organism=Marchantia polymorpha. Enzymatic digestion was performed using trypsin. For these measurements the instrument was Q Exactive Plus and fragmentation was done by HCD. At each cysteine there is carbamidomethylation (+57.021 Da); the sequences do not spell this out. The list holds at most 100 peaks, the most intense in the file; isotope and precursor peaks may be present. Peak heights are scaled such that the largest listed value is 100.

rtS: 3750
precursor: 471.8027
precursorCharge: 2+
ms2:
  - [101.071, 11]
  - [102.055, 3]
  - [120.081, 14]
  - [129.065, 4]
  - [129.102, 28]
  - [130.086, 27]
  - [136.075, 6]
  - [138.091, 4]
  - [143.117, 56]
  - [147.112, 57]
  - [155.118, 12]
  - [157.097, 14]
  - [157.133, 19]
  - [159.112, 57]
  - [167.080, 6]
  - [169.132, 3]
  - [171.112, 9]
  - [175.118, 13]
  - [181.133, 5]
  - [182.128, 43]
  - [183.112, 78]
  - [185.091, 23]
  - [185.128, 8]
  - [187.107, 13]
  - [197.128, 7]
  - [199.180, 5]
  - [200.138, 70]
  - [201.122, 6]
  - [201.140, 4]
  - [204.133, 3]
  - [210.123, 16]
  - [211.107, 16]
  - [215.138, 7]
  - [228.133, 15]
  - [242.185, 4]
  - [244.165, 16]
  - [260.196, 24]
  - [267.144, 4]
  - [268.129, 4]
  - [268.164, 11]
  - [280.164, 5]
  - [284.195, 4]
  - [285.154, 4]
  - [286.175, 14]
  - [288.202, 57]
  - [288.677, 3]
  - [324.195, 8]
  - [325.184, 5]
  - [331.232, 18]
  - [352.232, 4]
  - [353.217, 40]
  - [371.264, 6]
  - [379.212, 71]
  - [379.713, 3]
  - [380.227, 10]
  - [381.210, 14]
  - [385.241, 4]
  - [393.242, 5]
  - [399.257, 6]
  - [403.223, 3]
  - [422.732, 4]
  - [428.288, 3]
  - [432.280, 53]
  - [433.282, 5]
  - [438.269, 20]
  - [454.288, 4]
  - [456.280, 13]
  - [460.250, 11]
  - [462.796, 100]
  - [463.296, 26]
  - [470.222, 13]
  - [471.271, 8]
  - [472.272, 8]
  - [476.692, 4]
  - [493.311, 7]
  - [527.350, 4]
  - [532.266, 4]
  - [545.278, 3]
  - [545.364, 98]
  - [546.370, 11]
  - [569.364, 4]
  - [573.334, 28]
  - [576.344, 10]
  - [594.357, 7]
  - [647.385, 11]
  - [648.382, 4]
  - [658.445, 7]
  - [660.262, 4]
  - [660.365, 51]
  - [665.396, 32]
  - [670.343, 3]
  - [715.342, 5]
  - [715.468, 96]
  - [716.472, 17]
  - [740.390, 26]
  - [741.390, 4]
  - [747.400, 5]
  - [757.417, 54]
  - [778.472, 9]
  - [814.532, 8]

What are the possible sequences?
QVGIITAIK (very high, 99%)

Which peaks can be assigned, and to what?
- prec-H2O^2+, 462.80
- y5, 545.36
- y7, 715.47
- a2, 200.14
- y1, 147.11
- int. GI-CO, 143.12
- y4, 432.28
- b7-H2O, 665.40
- y1-H2O, 129.10
- y1-NH3, 130.09
- prec-H2O^2+ 13C, 463.30
- y2, 260.20
- int. AI-CO, 157.13
- y3, 331.23
- y7 13C, 716.47
- b2-H2O, 210.12
- b2-NH3, 211.11
- b2, 228.13
- int. ITA, 286.18
- int. VG, 157.10
- b4-NH3, 381.21
- a1, 101.07
- int. ITA-H2O, 268.16
- y5 13C, 546.37
- b4-H2O, 380.23
- int. GI, 171.11
- b8-H2O, 778.47
- y8, 814.53
- int. AI, 185.13
- int. IT-H2O, 197.13
- b6-H2O, 594.36
- b5-H2O, 493.31
- y6, 658.45
- int. IT, 215.14
- y8-NH3^2+, 399.26
- y4 13C, 433.28
- b3, 285.15
- b3-NH3, 268.13
- b3-H2O, 267.14
- y5-H2O, 527.35
- y2-H2O, 242.19
- a2 13C, 201.14
- int. GII, 284.20
- int. GIIT, 385.24
Probable co-eluting peptide: SVPSLGDLR [z=2] - y1 175.12, b2 187.11, y2 288.20, y4 460.25, y5 573.33, y6 660.37, y7 757.42